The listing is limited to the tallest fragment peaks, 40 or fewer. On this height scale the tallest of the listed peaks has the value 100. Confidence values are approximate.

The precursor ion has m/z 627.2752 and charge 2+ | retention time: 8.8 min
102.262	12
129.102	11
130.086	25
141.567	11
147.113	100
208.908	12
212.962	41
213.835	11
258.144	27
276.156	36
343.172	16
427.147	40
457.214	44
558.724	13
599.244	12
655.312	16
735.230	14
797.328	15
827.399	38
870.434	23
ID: RGENPTTAC[+47.9847]EK, 0.90
Modifications: trioxidation on C9 | Formula: C47H80N16O22S | Calculated mass: 1252.5354 Da | Precursor mass error: +0.4 ppm | Cleavages seen: 6 of 10 | Species: Bos taurus
Fragment ions: y1-H2O 129.102; y1-NH3 130.086; y1 147.113; y2-H2O 258.144; y2 276.156; b3 343.172; y3 427.147; b4 457.214; y5 599.244; b6 655.312; y7 797.328; b8 827.399

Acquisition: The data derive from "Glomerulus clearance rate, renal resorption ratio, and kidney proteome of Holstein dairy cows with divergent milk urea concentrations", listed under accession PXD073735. organism=Bos taurus. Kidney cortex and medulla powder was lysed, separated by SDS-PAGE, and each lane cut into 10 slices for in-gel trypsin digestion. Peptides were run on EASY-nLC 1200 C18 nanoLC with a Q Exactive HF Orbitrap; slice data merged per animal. Sample details: strain: German Holstein; material: kidney cortex and medulla; medium: total mixed ration, 15% crude protein. Proteins were proteolysed with trypsin. The measurements were made on Q Exactive HF.